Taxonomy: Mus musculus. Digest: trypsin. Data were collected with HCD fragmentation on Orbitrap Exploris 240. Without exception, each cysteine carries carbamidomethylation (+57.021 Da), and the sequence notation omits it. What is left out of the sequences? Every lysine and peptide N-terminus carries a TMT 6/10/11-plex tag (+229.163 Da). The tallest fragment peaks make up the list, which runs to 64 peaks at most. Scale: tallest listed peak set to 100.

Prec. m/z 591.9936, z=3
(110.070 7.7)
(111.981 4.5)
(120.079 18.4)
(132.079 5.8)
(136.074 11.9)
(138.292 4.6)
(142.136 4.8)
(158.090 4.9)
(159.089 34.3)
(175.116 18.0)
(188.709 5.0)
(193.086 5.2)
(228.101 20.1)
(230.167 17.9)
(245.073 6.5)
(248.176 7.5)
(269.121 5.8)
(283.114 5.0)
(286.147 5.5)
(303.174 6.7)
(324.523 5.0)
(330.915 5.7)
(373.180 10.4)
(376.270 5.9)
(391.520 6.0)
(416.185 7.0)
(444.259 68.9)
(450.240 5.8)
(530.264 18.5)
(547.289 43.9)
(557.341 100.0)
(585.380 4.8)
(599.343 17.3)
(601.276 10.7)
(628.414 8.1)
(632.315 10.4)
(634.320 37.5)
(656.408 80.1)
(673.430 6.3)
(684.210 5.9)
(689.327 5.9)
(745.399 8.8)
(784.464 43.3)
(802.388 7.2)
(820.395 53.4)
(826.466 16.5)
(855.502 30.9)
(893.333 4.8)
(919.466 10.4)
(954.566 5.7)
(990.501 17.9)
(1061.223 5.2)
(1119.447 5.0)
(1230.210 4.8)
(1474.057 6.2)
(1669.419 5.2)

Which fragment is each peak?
{"y1": 175.12, "y2": 303.17, "y3": 450.24, "y4": 547.29, "y5": 634.32, "y6": 820.40, "y7": 919.47, "y8": 990.50, "b2": 444.26, "b3": 557.34, "b4": 656.41, "b5": 784.46, "b6": 855.50, "b7": 954.57, "y1-17": 158.09, "y2-17": 286.15, "y4-17": 530.26, "y6-18": 802.39, "a4": 628.41, "internal-VWS": 373.18, "imm. F": 120.08, "imm. W": 159.09, "whole tag": 230.17}

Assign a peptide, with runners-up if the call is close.
#1 VDIVQAVWSPFQR, 0.99

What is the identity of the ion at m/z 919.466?
For m/z 919.466, the assignment is y7: the last 7 residues (VWSPFQR), charge 1+.

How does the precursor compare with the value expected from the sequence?
The calculated value is m/z 591.9998, and the resulting error is -10.5 ppm.

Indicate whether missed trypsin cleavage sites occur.
The peptide contains none.

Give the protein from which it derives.
Vitamin K-dependent gamma-carboxylase (Ggcx, Q9QYC7), residues 486 to 498.